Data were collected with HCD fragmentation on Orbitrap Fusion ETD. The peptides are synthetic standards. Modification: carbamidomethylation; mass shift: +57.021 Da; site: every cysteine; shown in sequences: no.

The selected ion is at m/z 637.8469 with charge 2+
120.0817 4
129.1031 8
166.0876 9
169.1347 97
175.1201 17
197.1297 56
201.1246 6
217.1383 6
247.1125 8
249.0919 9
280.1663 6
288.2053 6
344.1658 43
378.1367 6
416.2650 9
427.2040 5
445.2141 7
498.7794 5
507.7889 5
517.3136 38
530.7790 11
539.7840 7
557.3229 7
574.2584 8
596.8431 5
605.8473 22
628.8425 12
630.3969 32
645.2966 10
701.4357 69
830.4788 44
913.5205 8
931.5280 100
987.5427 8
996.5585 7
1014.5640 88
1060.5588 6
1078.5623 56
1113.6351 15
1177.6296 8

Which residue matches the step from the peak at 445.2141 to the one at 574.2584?
The spacing of 129.0443 matches glutamate (E), whose residue mass is 129.0426.

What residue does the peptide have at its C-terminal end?
The residue is arginine (R).

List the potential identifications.
PVM[Oxidation]TEAITQIR 99%

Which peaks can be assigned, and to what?
175.1201 y1, 288.2053 y2, 416.2650 y3, 517.3136 y4, 630.3969 y5, 701.4357 y6, 830.4788 y7, 931.5280 y8, 1078.5623 y9, 539.7840 y9^2+, 1177.6296 y10, 197.1297 b2, 344.1658 b3, 445.2141 b4, 574.2584 b5, 645.2966 b6, 913.5205 y8-18, 1014.5640 y9-64, 1060.5588 y9-18, 507.7889 y9-64^2+, 530.7790 y9-18^2+, 1113.6351 y10-64, 280.1663 b3-64, 427.2040 b4-18, 169.1347 a2, 605.8473 prec-64^2+, 628.8425 prec-18^2+, 247.1125 internal VM[Oxidation], 249.0919 internal M[Oxidation]T, 378.1367 internal M[Oxidation]TE

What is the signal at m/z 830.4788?
The ion y7 gives the peak at m/z 830.4788; it corresponds to the last 7 residues (EAITQIR), charge 1+.